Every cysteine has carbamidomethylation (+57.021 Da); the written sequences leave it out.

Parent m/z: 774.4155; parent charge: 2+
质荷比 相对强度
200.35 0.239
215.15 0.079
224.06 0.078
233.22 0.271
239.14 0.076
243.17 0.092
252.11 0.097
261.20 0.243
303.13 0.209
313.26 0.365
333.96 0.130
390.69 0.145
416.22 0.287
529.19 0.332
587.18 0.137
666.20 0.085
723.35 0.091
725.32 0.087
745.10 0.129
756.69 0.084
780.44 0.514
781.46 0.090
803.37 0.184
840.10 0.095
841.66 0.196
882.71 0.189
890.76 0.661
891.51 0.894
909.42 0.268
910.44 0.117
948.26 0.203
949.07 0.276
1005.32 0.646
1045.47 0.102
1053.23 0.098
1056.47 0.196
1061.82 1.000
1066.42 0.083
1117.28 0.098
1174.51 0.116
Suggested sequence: LFLEEISEFHRK
Chance of being right: 90%
Also possible: none
Chemical formula: C72H110N18O20; Mass error: +1.3 ppm; Intensity explained: 16%; Backbone bonds with an ion: 6 of 11; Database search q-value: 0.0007; Order not fixed by the main ion series: L1-F2, E5-I6, S7-E8, F9-H10, R11-K12
Assigned peaks:
233.22 a2
261.20 b2
303.13 y2
803.37 y6
587.18 y4
745.10 b6
1174.51 y9
1045.47 y8
243.17 b2-H2O

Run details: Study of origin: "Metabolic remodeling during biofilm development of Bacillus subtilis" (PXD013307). The sample was prepared from Bacillus subtilis subsp. subtilis NCIB 3610 = ATCC 6051 = DSM 10. Sample conditions: strain: NCIB 3610; material: pellicle biofilm cells; time: 32 h. Protease for the digest: trypsin. Which fragmentation method? HCD. Fragments were measured at unit resolution, so match them within 0.5 m/z.